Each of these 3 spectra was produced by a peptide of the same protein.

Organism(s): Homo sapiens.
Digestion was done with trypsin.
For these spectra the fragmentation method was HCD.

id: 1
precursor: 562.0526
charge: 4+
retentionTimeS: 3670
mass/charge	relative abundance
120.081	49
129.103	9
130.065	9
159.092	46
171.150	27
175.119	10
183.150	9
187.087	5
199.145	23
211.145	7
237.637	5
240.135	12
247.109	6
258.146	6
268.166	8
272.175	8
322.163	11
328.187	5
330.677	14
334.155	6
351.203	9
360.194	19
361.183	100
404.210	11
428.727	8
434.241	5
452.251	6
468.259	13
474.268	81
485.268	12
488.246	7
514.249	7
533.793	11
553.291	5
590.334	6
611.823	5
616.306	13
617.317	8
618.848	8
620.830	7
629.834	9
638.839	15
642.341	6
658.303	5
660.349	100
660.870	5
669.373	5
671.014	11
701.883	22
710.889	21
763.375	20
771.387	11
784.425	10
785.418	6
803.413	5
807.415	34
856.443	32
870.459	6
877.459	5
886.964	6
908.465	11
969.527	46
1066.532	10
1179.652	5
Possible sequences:
1) VVEKPSTDLPLGTTFWLGQ(deam)R [confident]
Marked peaks: 361.18 y3, 660.35 y5, 474.27 y4, 120.08 imm. F, 159.09 imm. W, 969.53 b9, 807.42 y6, 856.44 b8, 171.15 a2, 199.15 b2, 710.89 b14-H2O²⁺, 638.84 y11²⁺, 330.68 y5²⁺, 485.27 b9²⁺, 240.14 int EK-H2O, 533.79 b10²⁺, 322.16 y5-NH3²⁺, 908.47 y7, 404.21 y6²⁺, 1066.53 y9, 784.43 b15-H2O²⁺, 175.12 y1, 629.83 y11-H2O²⁺, 183.15 int LP-CO, 268.17 b5-H2O²⁺, 428.73 b8²⁺, 618.85 b12²⁺, 514.25 int PSTDL, 211.15 int LP, 334.16 int FW, 590.33 b11²⁺, 258.15 int EK, 237.64 y4²⁺, 669.37 b13²⁺, 803.41 y14²⁺, 328.19 b3, 877.46 b16-H2O²⁺

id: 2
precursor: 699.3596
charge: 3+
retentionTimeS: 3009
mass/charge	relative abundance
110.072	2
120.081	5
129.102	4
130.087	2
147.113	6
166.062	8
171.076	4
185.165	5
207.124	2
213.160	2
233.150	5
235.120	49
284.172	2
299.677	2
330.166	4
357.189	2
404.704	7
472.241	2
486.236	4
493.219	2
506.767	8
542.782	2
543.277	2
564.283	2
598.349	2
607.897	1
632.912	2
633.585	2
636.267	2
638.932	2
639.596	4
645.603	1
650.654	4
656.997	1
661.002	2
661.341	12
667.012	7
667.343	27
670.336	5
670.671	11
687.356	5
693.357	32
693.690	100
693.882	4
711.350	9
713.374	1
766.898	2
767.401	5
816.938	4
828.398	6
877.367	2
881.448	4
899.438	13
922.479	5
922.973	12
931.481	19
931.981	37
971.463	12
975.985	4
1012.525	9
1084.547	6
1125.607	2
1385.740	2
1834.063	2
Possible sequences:
1) PHTEVFPYILADDKWHK [confident]
Marked peaks: 693.69 p-NH3³⁺, 235.12 b2, 931.98 y15²⁺ 13C, 693.36 y11²⁺, 931.48 y15²⁺, 899.44 y7, 922.97 y15-NH3²⁺, 971.46 b8, 1012.53 y8, 711.35 b6, 506.77 y8²⁺, 667.01 y16³⁺, 404.70 b7²⁺, 1084.55 b9, 828.40 y6, 147.11 y1, 120.08 imm. F, 922.48 y15-H2O²⁺, 486.24 b8²⁺, 330.17 int TEV, 129.10 y1-H2O, 1125.61 y9, 130.09 y1-NH3, 207.12 a2, 110.07 imm. H, 357.19 y5²⁺, 542.78 b9²⁺, 284.17 y2, 299.68 y4²⁺, 598.35 y4, 766.90 y12²⁺, 1385.74 y11, 564.28 b5, 713.37 y5

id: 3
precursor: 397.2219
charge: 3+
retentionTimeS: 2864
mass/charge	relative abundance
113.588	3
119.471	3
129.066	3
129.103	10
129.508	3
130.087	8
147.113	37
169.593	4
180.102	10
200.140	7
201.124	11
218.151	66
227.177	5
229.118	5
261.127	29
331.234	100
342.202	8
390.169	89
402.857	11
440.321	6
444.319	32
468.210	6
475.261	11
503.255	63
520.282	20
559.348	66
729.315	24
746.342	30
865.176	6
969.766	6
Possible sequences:
1) IM(ox)ELQDILAK [confident]
Marked peaks: 331.23 y3, 390.17 b3, 559.35 y5, 218.15 y2, 503.26 b4, 147.11 y1, 444.32 y4, 746.34 b6, 261.13 b2, 729.32 b6-NH3, 475.26 a4, 201.12 y2-NH3, 129.10 y1-H2O, 342.20 int DIL, 130.09 y1-NH3, 200.14 y2-H2O, 227.18 int IL, 229.12 int DI

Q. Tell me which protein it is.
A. Protein kinase C-binding protein NELL2 (NELL2, Q99435).

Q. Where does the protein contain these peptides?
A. PHTEVFPYILADDKWHK (136-152), VVEKPSTDLPLGTTFWLGQR (175-194), IMELQDILAK (241-250).

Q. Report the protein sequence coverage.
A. Residue count: 47 covered of 816 total (6%).